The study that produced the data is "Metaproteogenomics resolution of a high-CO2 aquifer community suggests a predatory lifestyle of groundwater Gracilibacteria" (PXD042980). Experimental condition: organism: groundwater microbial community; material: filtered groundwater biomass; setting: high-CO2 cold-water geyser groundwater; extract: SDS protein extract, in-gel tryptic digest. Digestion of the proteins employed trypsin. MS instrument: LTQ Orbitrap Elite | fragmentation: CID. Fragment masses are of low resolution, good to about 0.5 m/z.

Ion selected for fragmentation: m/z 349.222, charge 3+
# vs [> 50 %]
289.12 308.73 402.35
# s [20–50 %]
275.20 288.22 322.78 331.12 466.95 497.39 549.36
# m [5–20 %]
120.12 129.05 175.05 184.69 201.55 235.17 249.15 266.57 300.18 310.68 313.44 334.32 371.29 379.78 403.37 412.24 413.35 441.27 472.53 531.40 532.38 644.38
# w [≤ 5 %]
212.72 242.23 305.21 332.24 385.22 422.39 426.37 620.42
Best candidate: LKIAAFNIR, 99%
Chemical formula: C49H84N14O11
Share of listed intensity explained: 53%
Bonds covered: 7 of 8
Neutral mass: 1044.644 Da
Specificity: one end was not made by the enzyme
Residues whose order the peaks leave open: I3-A4
Matched peaks:
F immonium	120.12
y1	175.05
b2	242.23
b5²⁺	249.15
y4²⁺	275.20
y2	288.22
y5²⁺	310.68
b6²⁺	322.78
b7²⁺	379.78
y3-NH3	385.22
y3	402.35
y3 isotope	403.37
b4	426.37
y8²⁺	466.95
b5	497.39
y4	549.36
y5	620.42
b6	644.38